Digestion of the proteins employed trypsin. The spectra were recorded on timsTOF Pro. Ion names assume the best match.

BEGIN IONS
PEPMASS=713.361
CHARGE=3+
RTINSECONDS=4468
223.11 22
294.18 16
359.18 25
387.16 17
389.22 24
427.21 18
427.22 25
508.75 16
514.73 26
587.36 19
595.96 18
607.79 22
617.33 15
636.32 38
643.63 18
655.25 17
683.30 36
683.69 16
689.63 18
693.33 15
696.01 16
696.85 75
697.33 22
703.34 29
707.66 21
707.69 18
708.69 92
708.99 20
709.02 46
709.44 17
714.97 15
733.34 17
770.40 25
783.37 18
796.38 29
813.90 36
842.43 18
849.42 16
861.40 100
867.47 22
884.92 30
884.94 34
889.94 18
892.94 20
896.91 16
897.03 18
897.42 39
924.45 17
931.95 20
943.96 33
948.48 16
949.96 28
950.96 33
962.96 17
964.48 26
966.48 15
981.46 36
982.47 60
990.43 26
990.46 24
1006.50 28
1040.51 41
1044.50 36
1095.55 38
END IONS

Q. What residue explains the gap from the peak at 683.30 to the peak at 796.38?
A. The gap comes to 113.08. The residue that fits is leucine or isoleucine (L/I), residue mass 113.08.

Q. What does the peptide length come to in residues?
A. Number of residues: 18.

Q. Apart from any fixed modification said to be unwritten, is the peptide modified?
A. No, nothing to report.

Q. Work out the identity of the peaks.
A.
- b11^2, 607.79
- b6, 636.32
- y5, 683.30
- precursor-17^3, 707.66
- b7, 783.37
- y6, 796.38
- b8, 897.42
- y7, 924.45
- y16-18^2, 948.48
- y8, 981.46
- b17^2, 982.47
- b9, 1044.50

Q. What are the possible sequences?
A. SHISPNFNFLGQLSEYER [good]